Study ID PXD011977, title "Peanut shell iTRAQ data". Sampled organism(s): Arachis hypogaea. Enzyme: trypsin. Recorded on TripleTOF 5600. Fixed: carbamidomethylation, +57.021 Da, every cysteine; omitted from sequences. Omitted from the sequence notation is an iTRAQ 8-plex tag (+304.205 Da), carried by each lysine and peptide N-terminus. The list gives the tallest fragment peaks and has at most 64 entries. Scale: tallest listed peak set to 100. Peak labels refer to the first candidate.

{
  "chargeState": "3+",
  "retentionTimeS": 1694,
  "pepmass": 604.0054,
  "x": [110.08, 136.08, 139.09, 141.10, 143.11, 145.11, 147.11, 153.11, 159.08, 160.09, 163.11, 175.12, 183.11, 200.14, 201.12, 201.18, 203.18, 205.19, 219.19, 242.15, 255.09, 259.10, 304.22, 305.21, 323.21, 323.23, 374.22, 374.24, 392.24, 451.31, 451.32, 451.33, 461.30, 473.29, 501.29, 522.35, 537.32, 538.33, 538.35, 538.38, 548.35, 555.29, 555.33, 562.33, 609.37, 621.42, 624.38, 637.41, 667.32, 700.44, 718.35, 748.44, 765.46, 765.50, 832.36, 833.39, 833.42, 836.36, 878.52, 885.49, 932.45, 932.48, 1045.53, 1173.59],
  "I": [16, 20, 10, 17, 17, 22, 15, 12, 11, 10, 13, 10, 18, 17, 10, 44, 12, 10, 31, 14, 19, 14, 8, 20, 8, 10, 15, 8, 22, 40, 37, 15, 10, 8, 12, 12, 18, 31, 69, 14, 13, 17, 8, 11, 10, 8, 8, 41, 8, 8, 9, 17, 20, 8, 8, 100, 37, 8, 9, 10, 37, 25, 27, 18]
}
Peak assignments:
833.39	b4
538.35	y2
637.41	y3
451.32	y1
1045.53	b6
932.48	b5
392.24	b1
136.08	imm Y
1173.59	b7
748.44	y4-NH3
718.35	b3
374.24	y4-H2O²⁺
First choice: SYYDVLQVSK
Confidence: very strong
PTMs: only the fixed ones; Formula: C69[13C]14H132N18[15N]2O24; Precursor error: -10.5 ppm; Intensity explained: 33%; Precursor neutral mass: 1808.994 Da